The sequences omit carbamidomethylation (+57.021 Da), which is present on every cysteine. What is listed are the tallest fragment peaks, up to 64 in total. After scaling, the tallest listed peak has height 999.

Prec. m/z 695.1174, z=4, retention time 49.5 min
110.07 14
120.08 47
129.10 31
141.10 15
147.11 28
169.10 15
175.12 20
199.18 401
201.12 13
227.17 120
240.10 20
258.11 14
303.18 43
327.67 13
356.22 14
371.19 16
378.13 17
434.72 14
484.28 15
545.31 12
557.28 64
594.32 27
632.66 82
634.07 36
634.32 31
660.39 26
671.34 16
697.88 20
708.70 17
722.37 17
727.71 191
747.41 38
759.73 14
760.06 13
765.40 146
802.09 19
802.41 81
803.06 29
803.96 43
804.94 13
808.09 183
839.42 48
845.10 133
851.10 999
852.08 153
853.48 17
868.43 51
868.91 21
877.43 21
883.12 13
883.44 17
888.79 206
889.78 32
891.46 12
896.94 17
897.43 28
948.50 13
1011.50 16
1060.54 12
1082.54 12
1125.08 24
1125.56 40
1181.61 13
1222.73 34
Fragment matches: y1 +R = 175.12 | y2 +Q = 303.18 | y4 +LE = 545.31 | y14^3 = 594.32 | y15^2 +D = 948.50 | y15^3 = 632.66 | y17^3 +LD = 708.70 | y18^3 +G = 727.71 | y19^3 +L = 765.40 | y20^3 +Q = 808.09 | y21^3 +E = 851.10 | y22^3 +I = 888.79 | b2 +LI = 227.17 | b3 +E = 356.22 | b4 +Q = 484.28 | y18-NH3^2 = 1082.54 | a2 = 199.18 | int(EQ-H2O) = 240.10 | int(EQ) = 258.11 | int(IEQ) = 371.19 | H immonium = 110.07
Best match: LIEQLGLDDRELVREQTSHLEQR
ID confidence: near certain, 99%
Could also be: none found
Mods: none | Calculated mass: 2776.4468 Da | Matched intensity: 65% | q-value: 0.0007 | Observed mass: 2776.440 Da | Order not shown by the fragments: L7-D8, R10-H19, L20-E21

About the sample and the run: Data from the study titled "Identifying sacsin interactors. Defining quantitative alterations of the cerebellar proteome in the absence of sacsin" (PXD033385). Organisms in this study: Homo sapiens and Mus musculus. Sample details: strain: C57BL/6; material: cerebellum; genotype: wild type; extract: whole tissue lysate (8 M urea); method: Orbitrap Exploris 480. Proteins were subjected to digestion with trypsin. Frag. method: HCD.